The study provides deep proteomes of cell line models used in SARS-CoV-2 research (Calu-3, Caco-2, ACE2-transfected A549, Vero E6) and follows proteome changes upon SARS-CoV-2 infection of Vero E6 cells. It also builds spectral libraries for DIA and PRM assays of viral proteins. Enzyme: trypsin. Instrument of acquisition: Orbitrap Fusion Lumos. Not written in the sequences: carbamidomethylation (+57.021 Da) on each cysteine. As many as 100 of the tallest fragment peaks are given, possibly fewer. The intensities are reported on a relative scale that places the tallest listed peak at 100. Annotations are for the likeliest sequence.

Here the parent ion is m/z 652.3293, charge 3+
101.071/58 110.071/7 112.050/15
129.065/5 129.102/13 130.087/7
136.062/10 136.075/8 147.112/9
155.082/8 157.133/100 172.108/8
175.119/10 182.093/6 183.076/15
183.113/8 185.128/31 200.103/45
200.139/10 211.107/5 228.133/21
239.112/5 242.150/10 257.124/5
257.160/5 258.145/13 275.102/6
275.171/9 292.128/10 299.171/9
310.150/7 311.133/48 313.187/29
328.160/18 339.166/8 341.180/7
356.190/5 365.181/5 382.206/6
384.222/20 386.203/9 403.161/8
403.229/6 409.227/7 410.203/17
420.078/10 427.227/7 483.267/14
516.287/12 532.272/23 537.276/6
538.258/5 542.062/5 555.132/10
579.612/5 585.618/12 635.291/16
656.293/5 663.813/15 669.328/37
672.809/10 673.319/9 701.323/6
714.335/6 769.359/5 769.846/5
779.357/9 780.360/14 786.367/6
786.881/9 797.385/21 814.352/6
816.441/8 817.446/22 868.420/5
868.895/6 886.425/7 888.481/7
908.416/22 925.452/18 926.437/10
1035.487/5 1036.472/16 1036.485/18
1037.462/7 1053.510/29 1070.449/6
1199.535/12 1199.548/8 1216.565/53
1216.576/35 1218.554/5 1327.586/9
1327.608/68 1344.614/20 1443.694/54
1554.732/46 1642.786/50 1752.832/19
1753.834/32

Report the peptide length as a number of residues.
16 residues in total.

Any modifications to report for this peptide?
No modifications to list.

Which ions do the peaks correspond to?
ion	m/z
y1 +K	147.112
y2 +Q	275.171
y3 +Q	403.229
y4 +E	532.272
y5 +H	669.328
y6 +Q	797.385
y7 +Q	925.452
y8 +Q	1053.510
y9 +Y	1216.576
y10 +Q	1344.614
y10^2+	672.809
y11 +V	1443.694
y12^2+ +Q	786.367
y13 +A	1642.786
b2 +AL	185.128
b3 +Q	313.187
b4 +A	384.222
y1-18	129.102
y1-17	130.087
y2-18	257.160
y2-17	258.145
y3-17	386.203
y6-17	780.360
y7-17	908.416
y8-18	1035.487
y8-17	1036.485
y9-17	1199.548
y10-17	1327.608
y10-18^2+	663.813
y12-17	1554.732
y14-18	1752.832
y14-17	1753.834
a2	157.133
QA-28 internal	172.108
QA internal	200.103
QV-28 internal	200.139
QV internal	228.133
LQ internal	242.150
QQ internal	257.124
QY internal	292.128
AQV internal	299.171
QAQ internal	328.160
QVQ internal	356.190
QAQV internal	427.227
immonium Q	101.071
immonium H	110.071
immonium Y	136.075

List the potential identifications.
ALQAQVQYQQQHEQQK
Posterior probability: 0.99

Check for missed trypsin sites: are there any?
No, none.